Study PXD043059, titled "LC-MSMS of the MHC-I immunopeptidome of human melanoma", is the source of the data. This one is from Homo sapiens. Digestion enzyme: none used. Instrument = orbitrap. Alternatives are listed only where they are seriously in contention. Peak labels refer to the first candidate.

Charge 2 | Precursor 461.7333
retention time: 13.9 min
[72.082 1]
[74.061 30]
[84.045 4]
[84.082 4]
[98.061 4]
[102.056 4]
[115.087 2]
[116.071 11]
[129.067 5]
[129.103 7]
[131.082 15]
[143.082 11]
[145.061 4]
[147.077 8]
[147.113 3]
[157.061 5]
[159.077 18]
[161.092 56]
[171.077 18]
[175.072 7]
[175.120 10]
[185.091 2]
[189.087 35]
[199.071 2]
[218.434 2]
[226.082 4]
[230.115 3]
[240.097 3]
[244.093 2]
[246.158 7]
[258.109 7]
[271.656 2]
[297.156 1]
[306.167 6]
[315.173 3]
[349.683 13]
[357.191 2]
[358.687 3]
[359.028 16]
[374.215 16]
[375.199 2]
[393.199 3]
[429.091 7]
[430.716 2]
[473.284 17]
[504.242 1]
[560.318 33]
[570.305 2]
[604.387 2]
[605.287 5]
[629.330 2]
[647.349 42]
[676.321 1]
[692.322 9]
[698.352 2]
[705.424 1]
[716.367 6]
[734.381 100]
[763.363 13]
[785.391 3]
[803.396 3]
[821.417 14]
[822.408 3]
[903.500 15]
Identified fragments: immonium V at 72.08; a1 at 74.06; immonium Q-NH3 at 84.05; SS-CO internal at 147.08; SS-H2O internal at 157.06; a2 at 161.09; b2-H2O at 171.08; SS internal at 175.07; y1 at 175.12; b2 at 189.09; y2 at 246.16; b3-H2O at 258.11; y5-H2O++ at 271.66; y6-H2O++ at 315.17; y3-NH3 at 357.19; y7-H2O++ at 358.69; y3 at 374.22; y4 at 473.28; y5 at 560.32; y6 at 647.35; y7-H2O at 716.37; y7 at 734.38; y8-H2O at 803.40; y8 at 821.42
Ranking:
- TSSSSVQAR	confident
Modifications: none
Calculated monoisotopic mass: 921.4516 Da
Error: +0.5 ppm
Matched intensity: 67%
Protein's organism: Homo sapiens
Precursor neutral mass: 921.452 Da
Residues whose order the peaks leave open: none